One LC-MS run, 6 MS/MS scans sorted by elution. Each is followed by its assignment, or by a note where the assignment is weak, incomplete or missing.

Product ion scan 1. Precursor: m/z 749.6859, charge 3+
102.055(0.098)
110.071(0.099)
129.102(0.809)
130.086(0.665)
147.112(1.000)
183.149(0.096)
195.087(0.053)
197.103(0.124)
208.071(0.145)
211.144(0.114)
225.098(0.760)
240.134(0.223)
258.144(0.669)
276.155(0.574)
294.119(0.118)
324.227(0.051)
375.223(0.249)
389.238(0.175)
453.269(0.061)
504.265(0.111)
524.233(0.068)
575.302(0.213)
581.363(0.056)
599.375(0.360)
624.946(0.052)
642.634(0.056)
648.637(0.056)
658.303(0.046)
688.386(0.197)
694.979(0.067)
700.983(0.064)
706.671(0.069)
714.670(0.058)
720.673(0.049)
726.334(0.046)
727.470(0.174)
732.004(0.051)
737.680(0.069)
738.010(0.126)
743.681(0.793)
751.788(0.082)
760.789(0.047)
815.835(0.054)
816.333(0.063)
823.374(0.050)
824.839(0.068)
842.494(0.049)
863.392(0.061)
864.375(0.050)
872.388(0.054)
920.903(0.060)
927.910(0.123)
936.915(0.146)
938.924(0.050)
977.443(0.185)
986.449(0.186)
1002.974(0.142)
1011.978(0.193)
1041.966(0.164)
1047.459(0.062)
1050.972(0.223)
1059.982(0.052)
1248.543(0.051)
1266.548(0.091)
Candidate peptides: unassigned

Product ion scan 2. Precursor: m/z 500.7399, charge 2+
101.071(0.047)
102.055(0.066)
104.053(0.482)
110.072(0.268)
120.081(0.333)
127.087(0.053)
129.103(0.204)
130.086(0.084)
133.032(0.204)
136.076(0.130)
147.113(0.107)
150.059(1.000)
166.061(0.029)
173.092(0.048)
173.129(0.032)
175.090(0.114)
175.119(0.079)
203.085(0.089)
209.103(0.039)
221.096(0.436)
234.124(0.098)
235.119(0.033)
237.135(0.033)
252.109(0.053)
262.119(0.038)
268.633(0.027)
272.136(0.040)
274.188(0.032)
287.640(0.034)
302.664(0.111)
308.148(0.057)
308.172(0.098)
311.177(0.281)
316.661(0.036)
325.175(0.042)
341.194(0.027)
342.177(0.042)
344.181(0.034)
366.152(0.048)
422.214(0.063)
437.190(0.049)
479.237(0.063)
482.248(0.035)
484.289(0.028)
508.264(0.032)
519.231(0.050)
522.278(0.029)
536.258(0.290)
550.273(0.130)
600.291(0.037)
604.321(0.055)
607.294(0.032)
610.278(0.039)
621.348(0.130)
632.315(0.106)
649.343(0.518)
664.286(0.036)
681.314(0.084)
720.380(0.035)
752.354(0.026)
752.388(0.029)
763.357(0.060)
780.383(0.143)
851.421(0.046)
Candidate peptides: unidentified

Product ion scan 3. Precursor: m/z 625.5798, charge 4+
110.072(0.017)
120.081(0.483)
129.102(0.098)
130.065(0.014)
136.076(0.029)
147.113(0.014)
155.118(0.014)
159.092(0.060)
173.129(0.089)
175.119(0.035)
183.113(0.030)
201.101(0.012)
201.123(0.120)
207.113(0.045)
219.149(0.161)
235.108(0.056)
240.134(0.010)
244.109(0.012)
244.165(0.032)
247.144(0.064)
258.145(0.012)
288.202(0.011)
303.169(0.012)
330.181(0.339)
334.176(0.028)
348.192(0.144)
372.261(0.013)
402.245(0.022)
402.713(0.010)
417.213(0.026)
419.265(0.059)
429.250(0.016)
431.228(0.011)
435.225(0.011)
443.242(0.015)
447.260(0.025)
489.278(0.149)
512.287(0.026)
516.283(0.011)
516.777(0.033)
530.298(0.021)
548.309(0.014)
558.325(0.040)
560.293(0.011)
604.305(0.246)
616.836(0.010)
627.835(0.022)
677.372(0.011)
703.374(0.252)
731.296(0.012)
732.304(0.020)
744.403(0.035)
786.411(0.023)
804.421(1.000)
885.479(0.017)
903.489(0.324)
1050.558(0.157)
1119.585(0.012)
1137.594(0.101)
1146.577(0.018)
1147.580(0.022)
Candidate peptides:
1. LKEGAHYLVWGVSSDLWGEKPK [0.90]
Modifications: none
Ion assignments:
* 110.072 = H immonium
* 129.102 = y1-H2O
* 136.076 = Y immonium
* 147.113 = y1
* 159.092 = W immonium
* 244.165 = y2
* 372.261 = y3
* 429.250 = y7²⁺
* 558.325 = y5
* 627.835 = b11²⁺
* 677.372 = b12²⁺
* 744.403 = y6
* 1119.585 = b20-H2O²⁺
* 1146.577 = y10
* 1147.580 = y10 iso1
Likely interfering peptide: LSFVTVDSNLR, 2+, precursor 625.84. Ions: y1 175.119, b2 201.123, y2 288.202, b3 348.192, y3 402.245, b4 447.260, y4 489.278, b5 548.309, y5 604.305, y6 703.374, y7 804.421, y8 903.489, y9 1050.558, y10 1137.594

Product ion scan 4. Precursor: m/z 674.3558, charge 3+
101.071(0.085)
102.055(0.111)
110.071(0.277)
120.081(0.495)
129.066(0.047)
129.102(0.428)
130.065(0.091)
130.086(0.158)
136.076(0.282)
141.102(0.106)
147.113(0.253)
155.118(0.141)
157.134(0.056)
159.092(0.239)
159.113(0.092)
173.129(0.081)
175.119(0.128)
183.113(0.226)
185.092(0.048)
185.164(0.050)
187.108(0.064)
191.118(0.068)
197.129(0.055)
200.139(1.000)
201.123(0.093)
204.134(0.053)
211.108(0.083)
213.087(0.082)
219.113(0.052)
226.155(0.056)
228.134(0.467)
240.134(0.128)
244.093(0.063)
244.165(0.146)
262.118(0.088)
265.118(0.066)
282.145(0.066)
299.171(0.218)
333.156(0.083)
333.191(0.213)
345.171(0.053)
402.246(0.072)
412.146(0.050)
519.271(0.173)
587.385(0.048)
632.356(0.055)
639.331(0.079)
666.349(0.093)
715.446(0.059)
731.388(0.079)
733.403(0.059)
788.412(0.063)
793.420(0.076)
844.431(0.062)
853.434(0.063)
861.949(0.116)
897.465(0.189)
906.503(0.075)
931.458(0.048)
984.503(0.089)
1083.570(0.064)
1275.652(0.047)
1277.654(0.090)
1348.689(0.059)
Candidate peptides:
1. NLAFNLAGHVNHTIWWK [0.99]
Modifications: none
Ion assignments:
* 101.071 = int(AG-CO)
* 110.071 = H immonium
* 120.081 = F immonium
* 129.066 = int(AG)
* 129.102 = y1-H2O
* 130.086 = y1-NH3
* 147.113 = y1
* 159.092 = W immonium
* 191.118 = int(AF-CO)
* 200.139 = a2
* 211.108 = b2-NH3
* 219.113 = int(AF)
* 228.134 = b2
* 262.118 = int(FN)
* 282.145 = b3-NH3
* 299.171 = b3
* 333.156 = int(AFN)
* 333.191 = y2
* 519.271 = y3
* 632.356 = y4
* 639.331 = y10²⁺
* 731.388 = y12²⁺
* 733.403 = y5
* 788.412 = y13²⁺
* 853.434 = y6-NH3
* 861.949 = y14²⁺
* 897.465 = y15²⁺
* 984.503 = y7
* 1083.570 = y8
* 1277.654 = y10
* 1348.689 = y11

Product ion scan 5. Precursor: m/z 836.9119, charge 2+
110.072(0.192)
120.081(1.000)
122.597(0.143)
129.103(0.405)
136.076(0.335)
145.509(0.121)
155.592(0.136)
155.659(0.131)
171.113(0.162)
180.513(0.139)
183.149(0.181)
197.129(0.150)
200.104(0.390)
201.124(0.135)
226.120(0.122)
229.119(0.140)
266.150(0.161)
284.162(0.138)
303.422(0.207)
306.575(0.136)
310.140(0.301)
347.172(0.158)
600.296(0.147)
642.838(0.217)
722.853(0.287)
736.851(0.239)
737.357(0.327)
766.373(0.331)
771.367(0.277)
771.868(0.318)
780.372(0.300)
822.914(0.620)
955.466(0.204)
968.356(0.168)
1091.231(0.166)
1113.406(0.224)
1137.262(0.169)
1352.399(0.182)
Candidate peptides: no peptide assigned

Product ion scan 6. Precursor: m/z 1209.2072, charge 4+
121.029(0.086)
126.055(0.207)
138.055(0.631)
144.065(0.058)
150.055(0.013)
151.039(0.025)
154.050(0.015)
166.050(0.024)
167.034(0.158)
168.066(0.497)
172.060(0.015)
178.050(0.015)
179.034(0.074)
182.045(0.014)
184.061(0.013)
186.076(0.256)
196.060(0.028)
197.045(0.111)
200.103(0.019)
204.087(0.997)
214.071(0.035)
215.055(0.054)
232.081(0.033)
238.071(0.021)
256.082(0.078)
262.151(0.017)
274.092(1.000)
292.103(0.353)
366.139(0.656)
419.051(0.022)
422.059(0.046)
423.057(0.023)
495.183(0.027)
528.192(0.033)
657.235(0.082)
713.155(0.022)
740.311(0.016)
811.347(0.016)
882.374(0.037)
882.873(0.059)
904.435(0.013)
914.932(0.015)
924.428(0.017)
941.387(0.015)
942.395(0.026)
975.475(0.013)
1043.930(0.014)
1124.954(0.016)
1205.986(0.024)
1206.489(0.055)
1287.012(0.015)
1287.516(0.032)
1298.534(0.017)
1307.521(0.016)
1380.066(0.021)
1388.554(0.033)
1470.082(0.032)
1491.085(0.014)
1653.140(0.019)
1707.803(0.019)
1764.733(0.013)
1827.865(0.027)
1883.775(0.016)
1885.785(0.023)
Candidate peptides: unassigned

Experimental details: The study covers Homo sapiens and Mycobacterium tuberculosis H37Rv. EBC lyophilised; 35 µg protein in 5% SDS, TCEP/chloroacetamide, S-Trap trypsin digestion; nanoLC C18 50 cm, 60 min gradient, Q Exactive HF-X DDA top12 HCD; Mascot search against human and M. tuberculosis H37Rv. Conditions of this sample: material: exhaled breath condensate; extract: total protein, trypsin digest. Protein cleavage by trypsin. The measurements were made on Q Exactive HF-X.